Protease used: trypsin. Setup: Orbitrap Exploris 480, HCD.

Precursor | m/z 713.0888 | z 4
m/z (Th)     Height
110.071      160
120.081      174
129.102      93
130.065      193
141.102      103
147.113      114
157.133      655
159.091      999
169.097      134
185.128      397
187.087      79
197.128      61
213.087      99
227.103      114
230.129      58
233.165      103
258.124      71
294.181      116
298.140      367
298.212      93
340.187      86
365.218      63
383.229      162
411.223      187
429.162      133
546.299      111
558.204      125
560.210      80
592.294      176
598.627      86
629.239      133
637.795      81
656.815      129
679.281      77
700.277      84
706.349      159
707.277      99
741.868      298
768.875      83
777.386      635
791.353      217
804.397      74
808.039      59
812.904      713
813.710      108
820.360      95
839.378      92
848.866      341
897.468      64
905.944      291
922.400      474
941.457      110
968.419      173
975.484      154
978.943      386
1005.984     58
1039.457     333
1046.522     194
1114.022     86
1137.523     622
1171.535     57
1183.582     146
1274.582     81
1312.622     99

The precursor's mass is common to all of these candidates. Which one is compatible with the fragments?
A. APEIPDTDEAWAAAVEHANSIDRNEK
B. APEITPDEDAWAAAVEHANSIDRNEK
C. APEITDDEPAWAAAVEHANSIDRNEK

Choice A, APEIPDTDEAWAAAVEHANSIDRNEK. b and y ion matches: 24 for A, 20 for B and 20 for C.

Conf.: very strong, 98%
Annotation: 147.113 is y1, 546.299 is y4, 975.484 is y8, 1046.522 is y9, 1183.582 is y10, 592.294 is y10²⁺, 1312.622 is y11, 656.815 is y11²⁺, 706.349 is y12²⁺, 741.868 is y13²⁺, 777.386 is y14²⁺, 812.904 is y15²⁺, 905.944 is y16²⁺, 941.457 is y17²⁺, 1005.984 is y18²⁺, 1114.022 is y20²⁺, 1171.535 is y21²⁺, 813.710 is y22³⁺, 169.097 is b2, 298.140 is b3, 411.223 is b4, 839.378 is b8, 968.419 is b9, 1039.457 is b10, 129.102 is y1-H2O, 187.087 is y3-NH3²⁺, 768.875 is y14-NH3²⁺, 804.397 is y15-NH3²⁺, 141.102 is a2, 383.229 is a4, 213.087 is int(PD), 227.103 is int(PE), 230.129 is int(AW-CO), 258.124 is int(AW), 340.187 is int(PEI), 429.162 is int(PDTD), 558.204 is int(PDTDE), 629.239 is int(PDTDEA), 110.071 is imm. H, 159.091 is imm. W